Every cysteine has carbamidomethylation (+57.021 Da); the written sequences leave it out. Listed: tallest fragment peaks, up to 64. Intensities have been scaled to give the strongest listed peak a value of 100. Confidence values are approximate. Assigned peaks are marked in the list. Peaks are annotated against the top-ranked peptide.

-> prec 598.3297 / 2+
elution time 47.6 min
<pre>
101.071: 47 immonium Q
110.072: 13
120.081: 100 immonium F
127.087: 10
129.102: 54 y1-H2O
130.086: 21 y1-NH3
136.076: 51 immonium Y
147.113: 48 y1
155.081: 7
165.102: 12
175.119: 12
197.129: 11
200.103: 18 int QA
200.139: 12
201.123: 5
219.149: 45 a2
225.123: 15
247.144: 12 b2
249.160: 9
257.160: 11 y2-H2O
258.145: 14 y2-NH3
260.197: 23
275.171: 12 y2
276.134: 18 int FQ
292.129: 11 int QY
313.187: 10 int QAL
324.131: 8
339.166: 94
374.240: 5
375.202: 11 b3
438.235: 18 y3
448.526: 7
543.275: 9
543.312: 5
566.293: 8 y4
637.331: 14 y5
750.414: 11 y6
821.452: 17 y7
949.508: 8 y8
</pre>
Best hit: VFQALAQYQK
Probability correct: 99%
PTMs: none | Explained intensity: 69% | Peptide ends: one end was not made by the enzyme

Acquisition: Source species: Equus caballus. Experimental condition: material: synovial fluid; extract: ProteoMiner depleted. Protease used: trypsin. What were the spectra measured on? Q Exactive.